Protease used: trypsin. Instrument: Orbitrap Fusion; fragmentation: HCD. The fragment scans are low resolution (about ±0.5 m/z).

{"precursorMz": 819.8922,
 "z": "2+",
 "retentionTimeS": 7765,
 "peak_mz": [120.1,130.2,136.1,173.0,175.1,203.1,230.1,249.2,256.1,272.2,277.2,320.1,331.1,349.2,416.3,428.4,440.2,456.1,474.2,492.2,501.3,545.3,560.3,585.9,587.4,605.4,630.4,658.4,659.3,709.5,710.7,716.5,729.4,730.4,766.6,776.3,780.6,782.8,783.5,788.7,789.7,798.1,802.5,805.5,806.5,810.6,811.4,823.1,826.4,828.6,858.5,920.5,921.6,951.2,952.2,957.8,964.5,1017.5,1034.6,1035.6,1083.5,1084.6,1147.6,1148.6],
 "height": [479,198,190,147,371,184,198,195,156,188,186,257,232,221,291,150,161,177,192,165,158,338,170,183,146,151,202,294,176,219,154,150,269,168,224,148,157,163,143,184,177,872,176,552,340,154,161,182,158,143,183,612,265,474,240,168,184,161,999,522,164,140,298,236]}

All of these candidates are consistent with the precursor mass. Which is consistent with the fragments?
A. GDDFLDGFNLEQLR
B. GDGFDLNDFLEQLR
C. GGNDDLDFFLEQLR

It's B: GDGFDLNDFLEQLR. b and y ions matched in the spectrum: 5 for A, 12 for B and 6 for C.

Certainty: confident, 99%
Labelled peaks: 1034.6: y8+; 920.5: y7+; 805.5: y6+; 1035.6: y8+ isotope; 120.1: imm. F; 175.1: y1+; 806.5: y6+ isotope; 545.3: y4+; 1147.6: y9+; 658.4: y5+; 416.3: y3+; 921.6: y7+ isotope; 1148.6: y9+ isotope; 349.2: a4+; 230.1: b3+; 474.2: b5-H2O+; 492.2: b5+; 1017.5: y8-NH3+; 605.4: b6+; 173.0: b2+